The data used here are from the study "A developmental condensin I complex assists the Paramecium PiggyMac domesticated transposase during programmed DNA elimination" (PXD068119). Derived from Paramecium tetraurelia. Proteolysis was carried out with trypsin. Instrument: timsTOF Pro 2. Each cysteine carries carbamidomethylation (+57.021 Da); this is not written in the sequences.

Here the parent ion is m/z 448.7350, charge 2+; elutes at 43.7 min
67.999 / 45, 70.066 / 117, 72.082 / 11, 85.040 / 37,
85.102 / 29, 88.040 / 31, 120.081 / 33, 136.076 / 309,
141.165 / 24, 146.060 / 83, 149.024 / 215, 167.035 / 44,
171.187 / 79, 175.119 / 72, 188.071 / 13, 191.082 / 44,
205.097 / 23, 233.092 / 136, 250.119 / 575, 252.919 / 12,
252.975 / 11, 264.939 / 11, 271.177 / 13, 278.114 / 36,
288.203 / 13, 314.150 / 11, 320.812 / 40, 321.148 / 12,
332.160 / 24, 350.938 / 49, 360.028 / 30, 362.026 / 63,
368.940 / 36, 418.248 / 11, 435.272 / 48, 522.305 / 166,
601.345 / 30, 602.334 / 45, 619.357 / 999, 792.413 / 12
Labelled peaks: 70.066 [immonium P]; 120.081 [immonium F]; 136.076 [immonium Y]; 175.119 [y1]; 250.119 [a2]; 271.177 [y2-NH3]; 278.114 [b2]; 288.203 [y2]; 314.150 [internal PSF-H2O]; 332.160 [internal PSF]; 418.248 [y3-NH3]; 435.272 [y3]; 522.305 [y4]; 601.345 [y5-H2O]; 602.334 [y5-NH3]; 619.357 [y5]
Sequences that fit: {"NYPSFLR": "firm, 99%"}
Mods: none
Elemental formula: C42H61N11O11
Calculated mass: 895.4552 Da
Precursor error: +0.3 ppm
Backbone bonds with an ion: 5 of 6
Order not fixed by the main ion series: N1-Y2